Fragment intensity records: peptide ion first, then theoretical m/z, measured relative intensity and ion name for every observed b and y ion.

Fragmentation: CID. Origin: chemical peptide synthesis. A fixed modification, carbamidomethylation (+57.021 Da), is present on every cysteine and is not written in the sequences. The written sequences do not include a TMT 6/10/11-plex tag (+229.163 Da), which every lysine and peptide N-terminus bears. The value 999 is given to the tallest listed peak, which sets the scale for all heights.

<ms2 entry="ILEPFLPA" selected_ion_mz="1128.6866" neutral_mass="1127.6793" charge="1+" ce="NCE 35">
<mz>343.254 456.338 544.313 585.381 682.434 829.502 942.586 1039.639</mz>
<I>40 100 20 619 40 470 999 30</I>
<label>"b(1)+" "b(2)+" "y(5)+" "b(3)+" "b(4)+" "b(5)+" "b(6)+" "b(7)+"</label>
</ms2>

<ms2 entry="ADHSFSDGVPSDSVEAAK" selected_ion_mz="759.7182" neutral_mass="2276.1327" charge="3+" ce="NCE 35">
<mz>301.207 320.666 376.276 394.200 416.234 417.250 437.716 447.313 474.764 495.230 518.350 523.741 553.293 566.806 573.275 616.340 621.801 640.325 644.851 647.393 665.317 702.364 722.831 745.880 746.461 766.347 787.394 815.881 819.415 833.493 862.931 874.426 880.402 915.921 931.460 948.520 951.439 988.974 989.453 1035.552 1046.474 1132.605 1145.542 1288.695 1403.722</mz>
<I>30 10 300 20 50 20 30 270 20 140 280 490 50 999 889 50 50 50 110 470 100 100 350 60 120 30 50 150 30 130 70 30 320 450 40 60 300 30 110 30 60 619 639 50 10</I>
<label>"b(1)+" "b(4)++" "y(1)+" "b(5)++" "b(2)+" "y(6)++" "b(6)++" "y(2)+" "y(7)++" "b(7)++" "y(3)+" "b(8)++" "b(3)+" "y(9)++" "b(9)++" "y(10)++" "b(10)++" "b(4)+" "y(11)++" "y(4)+" "b(11)++" "y(12)++" "b(12)++" "y(13)++" "y(5)+" "b(13)++" "b(5)+" "b(14)++" "y(14)++" "y(6)+" "y(15)++" "b(6)+" "b(15)++" "b(16)++" "y(16)++" "y(7)+" "b(17)++" "y(17)++" "b(7)+" "y(8)+" "b(8)+" "y(9)+" "b(9)+" "y(11)+" "y(12)+"</label>
</ms2>

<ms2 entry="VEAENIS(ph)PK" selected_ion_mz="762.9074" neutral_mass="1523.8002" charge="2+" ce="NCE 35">
<mz>329.239 376.276 458.281 473.328 529.318 640.327 658.361 753.411 772.404 867.454 885.488 1052.486 1067.534</mz>
<I>30 60 50 999 40 40 70 70 60 30 90 10 20</I>
<label>"b(1)+" "y(1)+" "b(2)+" "y(2)+" "b(3)+" "y(3)+" "b(4)+" "y(4)+" "b(5)+" "y(5)+" "b(6)+" "b(7)+" "y(7)+"</label>
</ms2>

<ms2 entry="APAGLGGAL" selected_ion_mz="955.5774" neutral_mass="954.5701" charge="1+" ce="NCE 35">
<mz>301.207 398.260 469.297 487.287 526.319 558.325 639.403 655.377 696.424 753.446 824.483</mz>
<I>80 10 110 40 170 20 290 999 180 240 589</I>
<label>"b(1)+" "b(2)+" "b(3)+" "y(6)+" "b(4)+" "y(7)+" "b(5)+" "y(8)+" "b(6)+" "b(7)+" "b(8)+"</label>
</ms2>

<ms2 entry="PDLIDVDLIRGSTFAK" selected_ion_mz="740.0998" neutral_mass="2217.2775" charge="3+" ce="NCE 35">
<mz>376.276 442.250 447.313 498.295 554.837 555.334 594.381 611.379 668.418 690.408 695.429 718.427 718.919 762.435 775.941 782.461 783.445 812.959 832.483 839.482 882.513 886.493 889.025 922.012 946.538 995.584 997.540 1110.624 1221.752 1223.708</mz>
<I>100 320 70 30 30 100 80 999 100 130 70 919 649 20 100 60 490 20 100 160 60 20 370 60 60 300 420 60 20 20</I>
<label>"y(1)+" "b(2)+" "y(2)+" "y(7)++" "y(8)++" "b(3)+" "y(3)+" "y(9)++" "b(4)+" "b(10)++" "y(4)+" "y(11)++" "b(11)++" "b(12)++" "y(12)++" "y(5)+" "b(5)+" "b(13)++" "y(13)++" "y(6)+" "b(6)+" "b(14)++" "y(14)++" "b(15)++" "y(15)++" "y(7)+" "b(7)+" "b(8)+" "y(9)+" "b(9)+"</label>
</ms2>

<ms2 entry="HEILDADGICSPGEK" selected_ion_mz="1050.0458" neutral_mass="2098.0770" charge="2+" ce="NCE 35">
<mz>367.229 376.276 496.272 505.318 562.340 609.356 659.393 722.440 745.872 746.425 837.467 906.455 908.504 1019.539 1023.531 1076.561 1080.552 1191.588 1193.636 1262.625 1353.667 1377.652 1440.699 1490.736 1603.820 1723.816 1732.862</mz>
<I>110 100 190 30 40 240 440 210 10 180 799 260 110 70 919 999 90 120 200 629 50 160 70 150 80 50 60</I>
<label>"b(1)+" "y(1)+" "b(2)+" "y(2)+" "y(3)+" "b(3)+" "y(4)+" "b(4)+" "y(12)++" "y(5)+" "b(5)+" "y(6)+" "b(6)+" "y(7)+" "b(7)+" "y(8)+" "b(8)+" "y(9)+" "b(9)+" "y(10)+" "b(10)+" "y(11)+" "b(11)+" "y(12)+" "y(13)+" "b(14)+" "y(14)+"</label>
</ms2>

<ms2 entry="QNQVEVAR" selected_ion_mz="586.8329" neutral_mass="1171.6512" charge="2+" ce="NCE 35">
<mz>175.119 237.637 246.156 345.224 358.229 408.222 472.272 474.267 573.336 600.330 699.399 701.394 815.437 828.441 927.510 998.547</mz>
<I>130 20 40 569 170 20 110 60 90 230 190 70 250 999 310 350</I>
<label>"y(1)+" "y(4)++" "y(2)+" "y(3)+" "b(1)+" "y(7)++" "b(2)+" "y(4)+" "y(5)+" "b(3)+" "b(4)+" "y(6)+" "y(7)+" "b(5)+" "b(6)+" "b(7)+"</label>
</ms2>